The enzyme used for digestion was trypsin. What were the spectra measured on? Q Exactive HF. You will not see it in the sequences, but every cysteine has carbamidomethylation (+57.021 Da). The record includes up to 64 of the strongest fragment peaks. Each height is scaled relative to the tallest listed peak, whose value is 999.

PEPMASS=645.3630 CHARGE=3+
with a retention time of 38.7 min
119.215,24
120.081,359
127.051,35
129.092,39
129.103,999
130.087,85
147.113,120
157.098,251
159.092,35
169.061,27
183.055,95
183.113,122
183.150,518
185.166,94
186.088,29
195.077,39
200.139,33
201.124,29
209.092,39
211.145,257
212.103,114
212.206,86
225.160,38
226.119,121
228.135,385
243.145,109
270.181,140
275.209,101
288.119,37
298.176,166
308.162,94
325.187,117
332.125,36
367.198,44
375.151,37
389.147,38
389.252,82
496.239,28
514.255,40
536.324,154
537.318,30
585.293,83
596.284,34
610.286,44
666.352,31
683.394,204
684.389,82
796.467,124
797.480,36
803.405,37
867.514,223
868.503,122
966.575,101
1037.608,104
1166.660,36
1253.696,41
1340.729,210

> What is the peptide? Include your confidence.
GVINPLSSEAVALFFNKK - 99%

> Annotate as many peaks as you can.
120.081 is imm(F), 129.103 is a2, 130.087 is y1-NH3, 147.113 is y1, 157.098 is b2, 183.113 is internal-LS-H2O, 183.150 is internal-PL-CO, 200.139 is internal-IN-CO, 201.124 is internal-LS, 211.145 is internal-PL, 212.103 is internal-NP, 228.135 is internal-IN, 243.145 is internal-NK, 270.181 is b3, 275.209 is y2, 288.119 is internal-SEA, 298.176 is internal-PLS, 325.187 is internal-INP, 367.198 is b4-NH3, 375.151 is internal-SSEA, 389.252 is y3, 514.255 is internal-PLSSE, 536.324 is y4, 585.293 is internal-PLSSEA, 683.394 is y5, 796.467 is y6, 867.514 is y7, 966.575 is y8, 1037.608 is y9, 1166.660 is y10, 1253.696 is y11, 1340.729 is y12

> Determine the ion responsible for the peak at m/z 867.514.
m/z 867.514: y7, the last 7 residues (ALFFNKK), charge 1+.

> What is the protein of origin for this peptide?
Scleritin (I1VRM5), residues 40 to 57.